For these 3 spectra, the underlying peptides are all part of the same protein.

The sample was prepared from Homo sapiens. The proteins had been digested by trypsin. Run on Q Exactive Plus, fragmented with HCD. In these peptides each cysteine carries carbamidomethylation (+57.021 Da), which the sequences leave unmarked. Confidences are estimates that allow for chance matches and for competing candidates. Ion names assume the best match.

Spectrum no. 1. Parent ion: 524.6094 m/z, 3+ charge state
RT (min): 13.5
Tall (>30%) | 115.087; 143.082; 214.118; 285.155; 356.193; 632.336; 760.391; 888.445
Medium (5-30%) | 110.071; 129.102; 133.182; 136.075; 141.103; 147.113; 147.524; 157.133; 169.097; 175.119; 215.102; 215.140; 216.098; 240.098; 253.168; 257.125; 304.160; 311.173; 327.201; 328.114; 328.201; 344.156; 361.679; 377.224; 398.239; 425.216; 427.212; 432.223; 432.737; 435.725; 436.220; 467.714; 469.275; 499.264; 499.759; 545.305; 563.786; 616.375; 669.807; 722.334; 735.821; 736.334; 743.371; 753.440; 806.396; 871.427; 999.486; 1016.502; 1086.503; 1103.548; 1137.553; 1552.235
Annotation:
175.119  y1+ +R
304.160  y2+ +E
432.223  y3+ +Q
545.305  y4+ +L
632.336  y5+ +S
760.391  y6+ +Q
888.445  y7+ +Q
1016.502  y8+ +Q
1103.548  y9+ +S
143.082  b2+ +AA
214.118  b3+ +A
285.155  b4+ +A
356.193  b5+ +A
469.275  b6+ +L
743.371  y6-NH3+
871.427  y7-NH3+
435.725  y7-H2O++
436.220  y7-NH3++
999.486  y8-NH3+
499.759  y8-H2O++
1086.503  y9-NH3+
115.087  a2+
328.201  a5+
216.098  SQ internal
257.125  QQ internal
327.201  AAAL internal
344.156  SQQ internal
Proposed peptide: AAAAALSQQQSLQER (confidence 99%)

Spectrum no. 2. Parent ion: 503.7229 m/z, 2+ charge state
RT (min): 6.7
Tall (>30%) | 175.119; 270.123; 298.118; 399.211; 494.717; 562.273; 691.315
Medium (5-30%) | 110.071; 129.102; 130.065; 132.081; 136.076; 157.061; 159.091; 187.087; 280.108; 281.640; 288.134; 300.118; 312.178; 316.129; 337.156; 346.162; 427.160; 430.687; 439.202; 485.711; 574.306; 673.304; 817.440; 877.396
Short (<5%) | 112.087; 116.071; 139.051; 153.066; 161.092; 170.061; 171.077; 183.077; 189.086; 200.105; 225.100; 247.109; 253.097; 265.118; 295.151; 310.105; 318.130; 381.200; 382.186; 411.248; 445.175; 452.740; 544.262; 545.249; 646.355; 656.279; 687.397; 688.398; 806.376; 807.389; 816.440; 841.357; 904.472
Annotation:
175.119  y1+ +R
312.178  y2+ +H
399.211  y3+ +S
562.273  y4+ +Y
281.640  y4++
691.315  y5+ +E
346.162  y5++
877.396  y6+ +W
439.202  y6++
316.129  b2+ +EW
445.175  b3+ +E
295.151  y2-NH3+
381.200  y3-H2O+
382.186  y3-NH3+
544.262  y4-H2O+
545.249  y4-NH3+
673.304  y5-H2O+
337.156  y5-H2O++
430.687  y6-NH3++
298.118  b2-H2O+
427.160  b3-H2O+
288.134  a2+
494.717  prec-H2O++
225.100  SH internal
110.071  immonium H
112.087  immonium R-NH3
136.076  immonium Y
159.091  immonium W
Proposed peptide: EWEYSHR (confidence 99%)

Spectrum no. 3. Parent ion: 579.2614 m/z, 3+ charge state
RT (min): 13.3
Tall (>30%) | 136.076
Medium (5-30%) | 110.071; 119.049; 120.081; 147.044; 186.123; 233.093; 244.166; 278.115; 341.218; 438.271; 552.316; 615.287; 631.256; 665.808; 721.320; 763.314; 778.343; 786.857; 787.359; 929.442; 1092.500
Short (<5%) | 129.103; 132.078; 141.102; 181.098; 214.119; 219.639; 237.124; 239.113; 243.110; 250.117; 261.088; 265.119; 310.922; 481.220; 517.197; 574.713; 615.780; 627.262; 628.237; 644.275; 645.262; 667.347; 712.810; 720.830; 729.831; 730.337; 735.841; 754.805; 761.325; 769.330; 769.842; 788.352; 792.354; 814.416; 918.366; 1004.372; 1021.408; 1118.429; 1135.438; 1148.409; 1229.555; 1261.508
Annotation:
244.166  y2+ +PK
341.218  y3+ +P
438.271  y4+ +P
219.639  y4++
552.316  y5+ +N
667.347  y6+ +D
814.416  y7+ +F
929.442  y8+ +D
1092.500  y9+ +Y
1229.555  y10+ +H
615.287  y10++
665.808  y11++ +T
729.831  y12++ +Q
786.857  y13++ +N
278.115  b2+ +YN
644.275  b5+ +QTH
129.103  y1-H2O+
720.830  y12-H2O++
721.320  y12-NH3++
778.343  y13-NH3++
261.088  b2-NH3+
627.262  b5-NH3+
250.117  a2+
239.113  TH internal
243.110  NQ internal
110.071  immonium H
120.081  immonium F
136.076  immonium Y
730.337  y12++ 13C
787.359  y13++ 13C
Proposed peptide: YNQTHYDFDNPPPK (confidence 99%)

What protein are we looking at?
Splicing factor Cactin (CACTIN, Q8WUQ7).

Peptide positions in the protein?
AAAAALSQQQSLQER (129-143), YNQTHYDFDNPPPK (658-671), EWEYSHR (727-733).

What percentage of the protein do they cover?
36 of 758 residues; coverage 5%.